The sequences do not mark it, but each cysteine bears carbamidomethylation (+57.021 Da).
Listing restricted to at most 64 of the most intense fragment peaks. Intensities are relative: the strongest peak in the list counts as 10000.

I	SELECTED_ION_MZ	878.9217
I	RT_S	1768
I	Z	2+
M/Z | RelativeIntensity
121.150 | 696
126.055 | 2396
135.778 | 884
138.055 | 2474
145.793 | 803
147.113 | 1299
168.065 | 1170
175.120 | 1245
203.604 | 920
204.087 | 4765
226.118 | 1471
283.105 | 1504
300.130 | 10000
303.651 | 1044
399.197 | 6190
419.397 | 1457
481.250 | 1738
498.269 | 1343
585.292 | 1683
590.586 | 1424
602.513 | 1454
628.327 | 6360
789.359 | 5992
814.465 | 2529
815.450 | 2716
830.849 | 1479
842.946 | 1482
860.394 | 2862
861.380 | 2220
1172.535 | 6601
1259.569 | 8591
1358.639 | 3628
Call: NGQVVSPQSAPACAENK [very likely]
PTMs: only the fixed ones; Matched intensity: 57%; Cleavages seen: 7 of 16; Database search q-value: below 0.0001; Protein: Anion exchange protein (Slc4a10, R4H243); Residues: 255-271; Taxon: Mus musculus; Stretches of unproven order: N1-Q3, P7-S9, P11-N16
Assigned peaks: y1 at 147.113 | internal PQ at 226.118 | b3-NH3 at 283.105 | b3 at 300.130 | b4 at 399.197 | b5 at 498.269 | b6 at 585.292 | y7 at 789.359 | y8 at 860.394 | y11 at 1172.535 | y12 at 1259.569 | y13 at 1358.639

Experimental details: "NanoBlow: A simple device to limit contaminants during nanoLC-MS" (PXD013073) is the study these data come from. The sample was sourced from Mus musculus. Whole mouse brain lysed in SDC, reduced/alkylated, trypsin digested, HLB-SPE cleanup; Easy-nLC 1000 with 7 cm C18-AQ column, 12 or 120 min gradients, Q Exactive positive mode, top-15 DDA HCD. Sample conditions: material: brain tryptic digest; dose: 100 ng peptide injected. The enzyme used for digestion was trypsin. Instrument = Q Exactive; fragmentation = HCD.